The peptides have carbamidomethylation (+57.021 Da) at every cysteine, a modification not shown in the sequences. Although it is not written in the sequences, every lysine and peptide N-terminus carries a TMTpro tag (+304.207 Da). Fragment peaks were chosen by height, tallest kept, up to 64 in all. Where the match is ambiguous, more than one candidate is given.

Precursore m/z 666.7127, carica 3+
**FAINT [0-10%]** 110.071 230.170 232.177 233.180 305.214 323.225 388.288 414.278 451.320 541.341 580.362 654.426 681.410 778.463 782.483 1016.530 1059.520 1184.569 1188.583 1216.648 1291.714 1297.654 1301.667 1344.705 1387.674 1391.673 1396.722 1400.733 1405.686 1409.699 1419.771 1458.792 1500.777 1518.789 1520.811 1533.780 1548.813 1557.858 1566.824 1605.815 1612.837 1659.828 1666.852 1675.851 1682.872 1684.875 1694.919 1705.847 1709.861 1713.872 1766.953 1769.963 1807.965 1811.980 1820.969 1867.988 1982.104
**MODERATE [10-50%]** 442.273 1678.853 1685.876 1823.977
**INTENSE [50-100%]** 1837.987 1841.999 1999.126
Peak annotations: 451.320 -> y1 | 1016.530 -> y6 | 1216.648 -> y8 | 1344.705 -> y9 | 442.273 -> b1 | 541.341 -> b2 | 654.426 -> b3 | 782.483 -> b4 | 414.278 -> a1 | 110.071 -> imm H | 305.214 -> whole tag
Call: HVIQSISAQQEK with a sodium ion in place of a proton (+21.982 Da); the site is not settled (0.40); else none of these (0.60)
Precursor neutral mass: 1997.116 Da

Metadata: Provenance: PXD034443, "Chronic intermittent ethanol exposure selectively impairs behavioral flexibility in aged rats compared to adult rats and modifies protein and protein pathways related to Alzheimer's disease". The sample under study is from Rattus norvegicus. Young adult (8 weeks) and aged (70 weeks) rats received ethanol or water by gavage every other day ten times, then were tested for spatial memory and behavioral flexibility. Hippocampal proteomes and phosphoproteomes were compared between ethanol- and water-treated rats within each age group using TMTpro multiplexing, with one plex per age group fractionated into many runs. Conditions of this sample: material: hippocampus; time: aged (70 weeks old at start); tmt mix: ethanol gavage and water gavage rats; fraction: 8. The digesting enzyme was trypsin. The data come from Q Exactive HF.